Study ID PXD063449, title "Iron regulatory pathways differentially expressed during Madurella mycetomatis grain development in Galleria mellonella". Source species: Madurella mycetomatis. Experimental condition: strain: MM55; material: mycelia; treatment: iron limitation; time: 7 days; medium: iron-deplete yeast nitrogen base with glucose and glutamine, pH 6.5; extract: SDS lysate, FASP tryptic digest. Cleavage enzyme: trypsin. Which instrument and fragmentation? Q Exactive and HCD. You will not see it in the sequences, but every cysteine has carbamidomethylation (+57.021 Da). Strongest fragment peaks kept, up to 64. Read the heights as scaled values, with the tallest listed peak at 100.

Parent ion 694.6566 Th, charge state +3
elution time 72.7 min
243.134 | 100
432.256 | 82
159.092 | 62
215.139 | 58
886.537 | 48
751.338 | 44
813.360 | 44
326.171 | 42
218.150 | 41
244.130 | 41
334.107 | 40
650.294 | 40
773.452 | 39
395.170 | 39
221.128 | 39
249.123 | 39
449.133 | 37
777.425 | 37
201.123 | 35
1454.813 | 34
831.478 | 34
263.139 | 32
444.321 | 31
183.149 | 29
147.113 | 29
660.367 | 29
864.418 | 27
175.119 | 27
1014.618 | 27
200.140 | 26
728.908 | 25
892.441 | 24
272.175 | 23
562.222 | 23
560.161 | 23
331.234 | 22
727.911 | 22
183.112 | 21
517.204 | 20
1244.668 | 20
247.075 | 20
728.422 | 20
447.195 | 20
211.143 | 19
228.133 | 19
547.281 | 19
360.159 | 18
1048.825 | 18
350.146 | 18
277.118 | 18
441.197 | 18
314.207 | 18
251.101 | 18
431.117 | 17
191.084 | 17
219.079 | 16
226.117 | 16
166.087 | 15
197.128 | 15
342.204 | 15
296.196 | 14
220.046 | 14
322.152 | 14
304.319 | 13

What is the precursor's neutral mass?
2080.948 Da. Working: subtract the proton mass 1.00728 from the m/z, then multiply by 3.

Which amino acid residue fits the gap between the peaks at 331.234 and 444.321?
Taking the difference yields 113.087, in agreement with leucine or isoleucine (L/I), residue mass 113.084.

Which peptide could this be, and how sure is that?
KDYWGYTFEDSMDLIAK
Confidence: 99%

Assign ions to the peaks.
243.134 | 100 ?
432.256 | 82 ?
159.092 | 62 imm W
215.139 | 58 ?
886.537 | 48 ?
751.338 | 44 ?
813.360 | 44 b6
326.171 | 42 ?
218.150 | 41 y2
244.130 | 41 b2
334.107 | 40 int DSM
650.294 | 40 b5
773.452 | 39 ?
395.170 | 39 ?
221.128 | 39 ?
249.123 | 39 ?
449.133 | 37 int DSMD
777.425 | 37 y7
201.123 | 35 y2-NH3
1454.813 | 34 ?
831.478 | 34 ?
263.139 | 32 ?
444.321 | 31 y4
183.149 | 29 ?
147.113 | 29 y1
660.367 | 29 ?
864.418 | 27 ?
175.119 | 27 ?
1014.618 | 27 ?
200.140 | 26 y2-H2O
728.908 | 25 ?
892.441 | 24 y8
272.175 | 23 ?
562.222 | 23 ?
560.161 | 23 ?
331.234 | 22 y3
727.911 | 22 ?
183.112 | 21 ?
517.204 | 20 ?
1244.668 | 20 ?
247.075 | 20 ?
728.422 | 20 ?
447.195 | 20 ?
211.143 | 19 ?
228.133 | 19 ?
547.281 | 19 ?
360.159 | 18 int MDL
1048.825 | 18 ?
350.146 | 18 ?
277.118 | 18 ?
441.197 | 18 ?
314.207 | 18 y3-NH3
251.101 | 18 ?
431.117 | 17 ?
191.084 | 17 ?
219.079 | 16 ?
226.117 | 16 b2-H2O
166.087 | 15 ?
197.128 | 15 ?
342.204 | 15 int DLI
296.196 | 14 ?
220.046 | 14 ?
322.152 | 14 ?
304.319 | 13 ?
Apparently also in the isolation window: LELVTAPLDDKLILDGVTR [z=3] - y1 (175.119), b2 (243.134), y4 (432.256), y5 (547.281), y6 (660.367), y7 (773.452), y8 (886.537)